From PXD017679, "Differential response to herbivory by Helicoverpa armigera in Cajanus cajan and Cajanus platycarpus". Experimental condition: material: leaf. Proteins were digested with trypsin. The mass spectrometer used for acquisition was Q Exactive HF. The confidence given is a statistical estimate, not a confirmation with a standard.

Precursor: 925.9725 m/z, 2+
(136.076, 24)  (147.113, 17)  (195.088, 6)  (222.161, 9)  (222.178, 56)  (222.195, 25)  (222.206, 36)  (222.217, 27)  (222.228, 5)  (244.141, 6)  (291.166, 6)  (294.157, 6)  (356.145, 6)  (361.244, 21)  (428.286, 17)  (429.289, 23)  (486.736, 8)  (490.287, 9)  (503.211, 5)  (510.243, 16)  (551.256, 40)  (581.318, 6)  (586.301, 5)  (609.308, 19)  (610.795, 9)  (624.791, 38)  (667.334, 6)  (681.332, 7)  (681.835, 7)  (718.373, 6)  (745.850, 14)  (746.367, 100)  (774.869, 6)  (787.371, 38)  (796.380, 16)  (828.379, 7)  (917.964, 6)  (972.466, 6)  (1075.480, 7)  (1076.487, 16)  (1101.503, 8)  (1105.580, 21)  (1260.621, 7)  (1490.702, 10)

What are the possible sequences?
SRHEVHPEEFIETLK (secure, 99%)

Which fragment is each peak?
ion	m/z
y_1	147.113
b_2	244.141
int. PEE	356.145
y_3	361.244
b_8++	486.736
y_4	490.287
int. PEEF	503.211
b_4	510.243
b_9++	551.256
a_5	581.318
b_5	609.308
b_10++	624.791
b_11++	681.332
b_11++ isotope	681.835
a_6	718.373
b_12++	745.850
b_6	746.367
b_13-H2O++	787.371
b_13++	796.380
b_8	972.466
b_9	1101.503
y_9	1105.580
b_12	1490.702